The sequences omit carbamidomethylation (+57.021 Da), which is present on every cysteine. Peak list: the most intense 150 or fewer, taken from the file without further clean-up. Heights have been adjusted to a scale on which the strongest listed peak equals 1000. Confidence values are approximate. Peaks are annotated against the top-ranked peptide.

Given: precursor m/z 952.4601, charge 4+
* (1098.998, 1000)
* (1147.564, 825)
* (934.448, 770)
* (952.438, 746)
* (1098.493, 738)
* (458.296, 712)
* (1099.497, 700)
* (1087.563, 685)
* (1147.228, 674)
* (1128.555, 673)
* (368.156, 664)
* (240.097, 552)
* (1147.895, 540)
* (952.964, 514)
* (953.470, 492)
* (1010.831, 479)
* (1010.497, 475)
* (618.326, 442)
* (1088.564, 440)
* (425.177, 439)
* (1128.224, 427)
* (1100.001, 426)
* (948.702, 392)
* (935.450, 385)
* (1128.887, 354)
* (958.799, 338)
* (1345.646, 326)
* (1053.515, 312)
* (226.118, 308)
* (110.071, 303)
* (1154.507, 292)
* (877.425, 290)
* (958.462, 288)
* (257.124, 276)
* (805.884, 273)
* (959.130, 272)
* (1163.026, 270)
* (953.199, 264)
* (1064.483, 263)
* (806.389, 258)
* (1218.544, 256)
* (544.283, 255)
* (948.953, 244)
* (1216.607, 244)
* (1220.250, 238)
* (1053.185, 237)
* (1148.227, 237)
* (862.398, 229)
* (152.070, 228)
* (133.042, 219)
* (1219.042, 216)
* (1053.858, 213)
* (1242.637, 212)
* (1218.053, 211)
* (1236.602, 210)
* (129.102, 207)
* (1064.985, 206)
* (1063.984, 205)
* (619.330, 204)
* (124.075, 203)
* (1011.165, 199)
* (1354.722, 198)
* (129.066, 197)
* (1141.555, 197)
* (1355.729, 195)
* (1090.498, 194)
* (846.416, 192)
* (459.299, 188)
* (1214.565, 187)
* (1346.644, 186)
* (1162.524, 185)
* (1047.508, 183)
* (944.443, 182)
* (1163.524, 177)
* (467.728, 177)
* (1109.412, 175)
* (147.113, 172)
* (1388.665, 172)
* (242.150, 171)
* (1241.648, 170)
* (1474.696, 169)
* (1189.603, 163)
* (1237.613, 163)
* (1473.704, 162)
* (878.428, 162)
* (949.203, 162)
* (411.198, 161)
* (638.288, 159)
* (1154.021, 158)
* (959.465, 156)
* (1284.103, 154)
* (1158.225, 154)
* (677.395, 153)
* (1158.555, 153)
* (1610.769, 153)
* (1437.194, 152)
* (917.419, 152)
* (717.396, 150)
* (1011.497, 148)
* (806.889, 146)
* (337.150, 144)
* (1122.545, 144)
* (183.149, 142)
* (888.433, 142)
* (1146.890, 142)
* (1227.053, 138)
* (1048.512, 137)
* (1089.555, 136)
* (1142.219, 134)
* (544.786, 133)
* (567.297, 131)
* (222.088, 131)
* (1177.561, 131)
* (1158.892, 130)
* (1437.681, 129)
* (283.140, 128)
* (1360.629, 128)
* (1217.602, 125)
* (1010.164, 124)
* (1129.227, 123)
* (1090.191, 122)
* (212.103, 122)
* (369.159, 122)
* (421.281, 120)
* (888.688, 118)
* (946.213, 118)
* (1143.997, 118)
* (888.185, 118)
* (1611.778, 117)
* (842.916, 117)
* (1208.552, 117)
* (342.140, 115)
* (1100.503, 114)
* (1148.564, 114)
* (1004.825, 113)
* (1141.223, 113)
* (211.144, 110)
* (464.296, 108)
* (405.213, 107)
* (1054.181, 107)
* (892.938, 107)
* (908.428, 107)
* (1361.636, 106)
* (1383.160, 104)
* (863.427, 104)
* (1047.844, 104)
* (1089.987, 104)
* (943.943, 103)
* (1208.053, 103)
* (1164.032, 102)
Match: no reliable match

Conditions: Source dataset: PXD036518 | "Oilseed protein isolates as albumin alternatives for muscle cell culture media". Sample details: organism: Brassica napus; material: rapeseed protein isolate; extract: alkaline extraction, acid precipitation, soluble at pH 7.2, ultrafiltration 3 kDa. The proteins were cleaved with trypsin. The fragmentation method was HCD, and the measurements were made on Orbitrap Exploris 480.